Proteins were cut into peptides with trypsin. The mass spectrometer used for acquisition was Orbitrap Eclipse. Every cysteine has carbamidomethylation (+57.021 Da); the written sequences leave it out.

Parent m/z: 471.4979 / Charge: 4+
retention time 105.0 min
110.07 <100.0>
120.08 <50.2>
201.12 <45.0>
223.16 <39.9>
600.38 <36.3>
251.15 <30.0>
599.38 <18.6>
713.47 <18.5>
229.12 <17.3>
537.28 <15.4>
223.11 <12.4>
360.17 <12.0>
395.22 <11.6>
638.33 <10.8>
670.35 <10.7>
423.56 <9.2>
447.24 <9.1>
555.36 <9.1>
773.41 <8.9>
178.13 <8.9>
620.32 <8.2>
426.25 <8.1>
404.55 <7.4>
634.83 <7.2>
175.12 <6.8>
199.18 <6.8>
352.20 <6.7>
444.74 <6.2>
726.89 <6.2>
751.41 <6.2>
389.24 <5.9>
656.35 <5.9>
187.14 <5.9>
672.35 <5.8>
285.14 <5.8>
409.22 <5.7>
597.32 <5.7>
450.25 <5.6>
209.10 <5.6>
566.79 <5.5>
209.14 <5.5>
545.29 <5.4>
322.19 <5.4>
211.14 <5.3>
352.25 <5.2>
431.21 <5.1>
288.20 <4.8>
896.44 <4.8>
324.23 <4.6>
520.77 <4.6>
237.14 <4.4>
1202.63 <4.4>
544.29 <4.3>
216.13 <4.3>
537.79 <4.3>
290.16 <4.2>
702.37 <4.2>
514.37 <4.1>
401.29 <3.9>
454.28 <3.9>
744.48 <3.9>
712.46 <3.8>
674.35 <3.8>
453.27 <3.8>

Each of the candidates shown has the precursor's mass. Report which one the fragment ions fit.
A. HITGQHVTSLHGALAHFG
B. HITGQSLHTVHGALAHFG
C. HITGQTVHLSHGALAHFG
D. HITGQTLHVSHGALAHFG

(D)

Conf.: 0.99
Peak annotations:
y2: 223.11
y3: 360.17
y4: 431.21
y5: 544.29
y7: 672.35
y9: 896.44
y11^2+: 566.79
b2: 251.15
b3: 352.20
b4: 409.22
b5: 537.28
b6: 638.33
b7: 751.41
b8^2+: 444.74
b10^2+: 537.79
b11^3+: 404.55
b12^2+: 634.83
b12^3+: 423.56
b13^2+: 670.35
b13^3+: 447.24
b14^2+: 726.89
b6-H2O: 620.32
b11-H2O^2+: 597.32
a2: 223.16
internal AH: 209.10
internal HV-CO: 209.14
internal HV: 237.14
internal HF: 285.14
internal LAH: 322.19
imm. H: 110.07
imm. F: 120.08